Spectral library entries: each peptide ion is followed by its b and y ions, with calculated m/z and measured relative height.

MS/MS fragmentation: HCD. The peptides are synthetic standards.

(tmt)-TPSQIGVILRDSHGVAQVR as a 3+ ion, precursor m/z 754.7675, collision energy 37
ion at 175.119, 100 = y1
ion at 274.187, 8 = y2
ion at 331.218, 55 = b1
ion at 383.720, 3 = y7^2+
ion at 402.246, 4 = y3
ion at 427.236, 6 = y8^2+
ion at 473.283, 8 = y4
ion at 515.303, 4 = b3
ion at 629.373, 19 = y6
ion at 643.361, 25 = b4
ion at 647.906, 6 = b10^2+
ion at 675.884, 5 = y12^2+
ion at 705.419, 18 = b11^2+
ion at 748.935, 4 = b12^2+
ion at 753.929, 13 = y14^2+
ion at 756.445, 4 = b5
ion at 766.432, 12 = y7
ion at 810.471, 4 = y15^2+
ion at 813.467, 17 = b6
ion at 817.465, 6 = b13^2+
ion at 845.976, 8 = b14^2+
ion at 853.464, 27 = y8
ion at 874.500, 5 = y16^2+
ion at 895.510, 16 = b15^2+
ion at 912.535, 10 = b7
ion at 918.016, 8 = y17^2+
ion at 931.028, 8 = b16^2+
ion at 966.542, 70 = y18^2+
ion at 968.491, 9 = y9
ion at 995.058, 9 = b17^2+
ion at 1025.619, 4 = b8
ion at 1044.592, 10 = b18^2+

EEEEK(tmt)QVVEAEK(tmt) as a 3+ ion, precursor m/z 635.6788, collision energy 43
ion at 259.092, 51 = b2
ion at 376.276, 100 = y1
ion at 388.135, 5 = b3
ion at 437.721, 2 = b5^2+
ion at 505.318, 54 = y2
ion at 516.300, 1 = y7^2+
ion at 576.355, 77 = y3
ion at 694.929, 2 = y8^2+
ion at 705.398, 65 = y4
ion at 804.466, 44 = y5
ion at 874.436, 16 = b5
ion at 903.535, 5 = y6
ion at 1002.494, 7 = b6
ion at 1101.562, 1 = b7

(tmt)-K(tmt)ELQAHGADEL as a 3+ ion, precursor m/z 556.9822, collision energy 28
ion at 132.102, 14 = y1
ion at 261.145, 7 = y2
ion at 358.739, 14 = b2^2+
ion at 376.171, 7 = y3
ion at 479.310, 21 = b4^2+
ion at 514.829, 64 = b5^2+
ion at 583.358, 100 = b6^2+
ion at 611.869, 21 = b7^2+
ion at 647.388, 21 = b8^2+
ion at 704.901, 36 = b9^2+
ion at 769.422, 29 = b10^2+